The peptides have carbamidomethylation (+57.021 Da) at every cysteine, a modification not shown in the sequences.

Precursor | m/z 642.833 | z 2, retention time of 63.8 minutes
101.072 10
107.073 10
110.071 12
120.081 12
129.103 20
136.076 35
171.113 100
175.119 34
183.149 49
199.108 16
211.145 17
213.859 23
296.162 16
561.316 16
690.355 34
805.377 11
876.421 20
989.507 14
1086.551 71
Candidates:
1) TPPLADEAPFAR (prob. 99%)
Modified residues: none | Formula: C58H89N15O18 | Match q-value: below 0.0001 | Observed mass: 1283.651 Da
Fragment annotation: 120.081 immonium F, 171.113 a2+, 175.119 y1+, 183.149 internal PL-CO, 199.108 b2+, 211.145 internal PL, 296.162 b3+, 561.316 y5+, 690.355 y6+, 805.377 y7+, 876.421 y8+, 989.507 y9+, 1086.551 y10+

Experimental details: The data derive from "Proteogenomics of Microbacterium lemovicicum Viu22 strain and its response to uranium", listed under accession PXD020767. Material from Microbacterium sp. LEw-1055 was analysed. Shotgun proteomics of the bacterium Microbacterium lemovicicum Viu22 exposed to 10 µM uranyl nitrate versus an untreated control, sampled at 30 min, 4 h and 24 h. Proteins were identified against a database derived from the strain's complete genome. Conditions of this sample: strain: Viu22. Protein digestion was performed with trypsin. The data come from Q Exactive HF.